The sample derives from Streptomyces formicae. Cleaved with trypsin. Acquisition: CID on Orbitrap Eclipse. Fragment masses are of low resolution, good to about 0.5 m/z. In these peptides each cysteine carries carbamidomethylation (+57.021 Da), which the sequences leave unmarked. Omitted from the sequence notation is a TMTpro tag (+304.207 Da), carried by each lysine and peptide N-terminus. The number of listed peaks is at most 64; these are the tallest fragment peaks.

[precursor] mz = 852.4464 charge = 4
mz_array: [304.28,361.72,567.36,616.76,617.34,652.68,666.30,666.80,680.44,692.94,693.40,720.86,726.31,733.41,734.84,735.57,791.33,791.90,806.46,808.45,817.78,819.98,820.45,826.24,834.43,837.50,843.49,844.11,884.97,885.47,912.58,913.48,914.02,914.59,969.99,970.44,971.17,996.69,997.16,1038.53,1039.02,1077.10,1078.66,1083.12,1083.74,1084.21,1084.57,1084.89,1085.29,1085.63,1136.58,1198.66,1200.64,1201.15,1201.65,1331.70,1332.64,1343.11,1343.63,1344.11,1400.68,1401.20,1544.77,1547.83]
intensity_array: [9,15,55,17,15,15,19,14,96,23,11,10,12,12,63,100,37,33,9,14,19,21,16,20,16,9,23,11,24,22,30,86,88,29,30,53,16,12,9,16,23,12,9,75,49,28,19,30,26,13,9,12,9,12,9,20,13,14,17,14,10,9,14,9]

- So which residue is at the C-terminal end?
  K (lysine).

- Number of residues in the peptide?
  It has 24 residues.

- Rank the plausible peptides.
  DRELGENNVHIGPSDYVAWLDDRK
Conf.: very high, 99%

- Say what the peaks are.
  304.28 -> y2(2+); 361.72 -> y3(2+); 616.76 -> b8(2+); 666.30 -> b9(2+); 692.94 -> y15(3+); 734.84 -> b10(2+); 791.33 -> b11(2+); 819.98 -> b12(2+) or b19(3+); 837.50 -> y4; 884.97 -> y12(2+); 913.48 -> y13(2+); 970.44 -> y14(2+); 996.69 -> y23(3+); 1039.02 -> y15(2+); 1136.58 -> y6; 1331.70 -> b9; 1332.64 -> b9 iso1; 1400.68 -> b22(2+)

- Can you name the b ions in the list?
  b8, b9, b10, b11 and b22.

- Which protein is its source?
  Inositol-1-phosphate synthase (KY5_4044, A0A291QBR0), residues 250 to 273.

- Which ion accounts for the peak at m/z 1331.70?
  Identity of m/z 1331.70: b9 - the first 9 residues (DRELGENNV), charge 1+.